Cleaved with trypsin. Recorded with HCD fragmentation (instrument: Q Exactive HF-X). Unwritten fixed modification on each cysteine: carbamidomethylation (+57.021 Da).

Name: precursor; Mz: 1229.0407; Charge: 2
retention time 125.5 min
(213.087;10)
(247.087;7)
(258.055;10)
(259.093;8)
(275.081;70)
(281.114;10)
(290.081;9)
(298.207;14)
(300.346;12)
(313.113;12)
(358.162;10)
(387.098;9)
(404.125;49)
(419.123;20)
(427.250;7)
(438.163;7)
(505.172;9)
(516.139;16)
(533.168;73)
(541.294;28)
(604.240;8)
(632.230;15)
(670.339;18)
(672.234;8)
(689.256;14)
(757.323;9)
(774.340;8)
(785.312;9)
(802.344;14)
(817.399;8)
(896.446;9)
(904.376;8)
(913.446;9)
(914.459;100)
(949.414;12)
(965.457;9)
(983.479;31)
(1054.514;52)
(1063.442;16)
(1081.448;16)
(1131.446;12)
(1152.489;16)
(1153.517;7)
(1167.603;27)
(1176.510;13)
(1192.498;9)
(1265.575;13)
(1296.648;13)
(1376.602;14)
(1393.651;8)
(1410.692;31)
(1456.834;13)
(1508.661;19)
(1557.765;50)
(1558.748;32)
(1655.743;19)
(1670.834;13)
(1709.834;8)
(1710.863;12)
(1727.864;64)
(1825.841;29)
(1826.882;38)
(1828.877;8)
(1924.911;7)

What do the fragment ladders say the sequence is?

The precursor has m/z 1229.0407 and charge 2+, which gives a neutral mass of 2456.067 Da.

y ladder from the C-terminus, baseline water + proton = 19.018:
y ion 298.207: +279.189 = a gap of unknown composition
y ion 427.250: +129.043 = E
y ion 541.294: +114.044 = N
y ion 670.339: +129.045 = E
y ion 817.399: +147.060 = F
y ion 914.459: +97.060 = P
y ion 1081.448: +166.989 = S(+79.97)
y ion 1152.489: +71.041 = A
y ion 1265.575: +113.086 = L/I
y ion 1508.661: +243.086 = a mass that would fit D + Q, or E + N, or G + W
y ion 1655.743: +147.082 = F
y ion 1825.841: +170.098 = a mass that would fit A + V, or G + L/I
y ion 1924.911: +99.070 = V
From the final y ion to the full peptide (MH+): 532.16 = a gap of unknown composition

The b series goes from the N-terminus, and its starting value is a proton (1.007):
b2 275.081: +274.074 = a mass that would fit C(+57.02) + N
b3 404.125: +129.044 = E
b4 533.168: +129.043 = E
b5 632.230: +99.062 = V
b6 689.256: +57.026 = G
b7 802.344: +113.088 = L/I
b8 949.414: +147.070 = F
b9 1063.442: +114.028 = N
b10 1192.498: +129.056 = E
b12 1376.602: +184.104 = a mass that would fit A + L/I, or P + S

These steps get as far as [274.074]EEVGLFNELAS(ph)PFENE[279.189], leaving the gaps open. Any L could be I.

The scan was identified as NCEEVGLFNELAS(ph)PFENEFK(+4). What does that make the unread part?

274.074 Da is NC(cam), whose residues add up to 274.074.
279.189 Da is FK(+4), whose residues add up to 279.188.
Total: 2456.055 Da calculated, 2456.067 Da from the precursor.

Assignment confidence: 99%
Peak labels: 247.087 a2 | 258.055 b2-NH3 | 259.093 int. EE | 275.081 b2 | 290.081 int. CE | 298.207 y2 | 358.162 int. EEV | 387.098 b3-NH3 | 404.125 b3 | 419.123 int. CEE | 427.250 y3 | 505.172 a4 | 516.139 b4-NH3 | 533.168 b4 | 541.294 y4 | 604.240 a5 | 632.230 b5 | 670.339 y5 | 672.234 b6-NH3 | 689.256 b6 | 785.312 b7-NH3 | 802.344 b7 | 817.399 y6 | 896.446 y7-H2O | 914.459 y7 | 949.414 b8 | 983.479 y8-H3PO4 | 1054.514 y9-H3PO4 | 1063.442 b9 | 1081.448 y8 | 1152.489 y9 | 1167.603 y10-H3PO4 | 1192.498 b10 | 1265.575 y10 | 1296.648 y11-H3PO4 | 1376.602 b12 | 1410.692 y12-H3PO4 | 1508.661 y12 | 1557.765 y13-H3PO4 | 1655.743 y13 | 1670.834 y14-H3PO4 | 1727.864 y15-H3PO4 | 1825.841 y15 | 1924.911 y16